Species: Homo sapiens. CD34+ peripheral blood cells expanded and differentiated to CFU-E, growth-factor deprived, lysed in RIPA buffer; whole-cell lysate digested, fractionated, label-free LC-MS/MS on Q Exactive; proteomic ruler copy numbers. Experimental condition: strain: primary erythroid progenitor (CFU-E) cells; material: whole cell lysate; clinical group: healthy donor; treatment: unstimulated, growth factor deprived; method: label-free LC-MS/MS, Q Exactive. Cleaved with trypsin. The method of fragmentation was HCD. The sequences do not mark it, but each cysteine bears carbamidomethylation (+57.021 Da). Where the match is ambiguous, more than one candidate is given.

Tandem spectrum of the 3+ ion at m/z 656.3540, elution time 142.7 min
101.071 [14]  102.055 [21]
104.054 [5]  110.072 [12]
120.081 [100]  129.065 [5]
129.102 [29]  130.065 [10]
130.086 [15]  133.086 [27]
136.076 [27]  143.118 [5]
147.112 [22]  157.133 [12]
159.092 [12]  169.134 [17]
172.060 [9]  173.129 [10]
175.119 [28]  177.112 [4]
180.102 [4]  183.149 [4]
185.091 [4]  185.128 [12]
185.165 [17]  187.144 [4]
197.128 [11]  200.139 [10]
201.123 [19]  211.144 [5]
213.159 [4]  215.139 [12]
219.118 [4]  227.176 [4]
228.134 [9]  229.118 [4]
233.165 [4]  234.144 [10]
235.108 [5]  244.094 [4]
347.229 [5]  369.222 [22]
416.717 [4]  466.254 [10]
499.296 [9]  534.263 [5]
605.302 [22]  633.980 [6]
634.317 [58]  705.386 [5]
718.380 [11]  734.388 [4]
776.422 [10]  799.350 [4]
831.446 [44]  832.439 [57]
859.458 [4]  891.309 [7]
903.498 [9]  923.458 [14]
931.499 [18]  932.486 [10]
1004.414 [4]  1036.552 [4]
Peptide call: RVYDALNVLM(ox)AMNIISK (0.95)
Modified residues: oxidation on M10
Formula: C86H147N23O25S2
Mass error: +1.1 ppm
Cleavages seen: 11 of 16
Measured neutral mass: 1966.040 Da
Peak labels:
y1 +K 147.11
y2 +S 234.14
y3 +I 347.23
y6 +MNI 705.39
y7 +A 776.42
y8 +M(ox) 923.46
y9 +L 1036.55
b4 534.26
b5 +A 605.30
b6 +L 718.38
b7 +N 832.44
b7^2 416.72
b8 +V 931.50
b8^2 466.25
y1-H2O 129.10
y1-NH3 130.09
b2-NH3^2 120.08
a8 903.50
imm. M 104.05
imm. Y 136.08